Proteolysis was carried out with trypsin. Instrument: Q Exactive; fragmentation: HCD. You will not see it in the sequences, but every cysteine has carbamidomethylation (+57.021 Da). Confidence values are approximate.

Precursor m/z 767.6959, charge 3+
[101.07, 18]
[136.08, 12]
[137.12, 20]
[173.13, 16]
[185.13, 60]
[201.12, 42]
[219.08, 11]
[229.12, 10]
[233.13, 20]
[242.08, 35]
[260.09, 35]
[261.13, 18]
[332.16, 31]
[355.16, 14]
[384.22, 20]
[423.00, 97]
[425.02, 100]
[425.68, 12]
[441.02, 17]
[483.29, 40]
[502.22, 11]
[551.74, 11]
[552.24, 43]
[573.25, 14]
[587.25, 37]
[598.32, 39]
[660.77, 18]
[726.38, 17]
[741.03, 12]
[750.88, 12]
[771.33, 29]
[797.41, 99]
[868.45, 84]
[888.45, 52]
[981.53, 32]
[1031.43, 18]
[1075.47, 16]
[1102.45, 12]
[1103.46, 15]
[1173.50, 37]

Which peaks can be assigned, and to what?
- immonium Q, 101.07
- immonium Y, 136.08
- y(1), 185.13
- int AM[+15.9949], 219.08
- int M[+15.9949]L, 261.13
- int PYA, 332.16
- y(3), 384.22
- b(8)-H2O++, 425.68
- y(4), 483.29
- b(10)++, 551.74
- b(11)++, 587.25
- y(5), 598.32
- b(12)++, 660.77
- y(6), 726.38
- y(7), 797.41
- y(8), 868.45
- y(9), 981.53
- b(9), 1031.43
- b(11), 1173.50

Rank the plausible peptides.
ADR[+10.0083]DESSPYAAM[+15.9949]LAAQDVAQR[+10.0083] (firm, 99%)

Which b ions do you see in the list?
b9, b10, b11 and b12.

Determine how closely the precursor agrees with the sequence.
From the calculated m/z, 767.6941, an error of +2.3 ppm follows.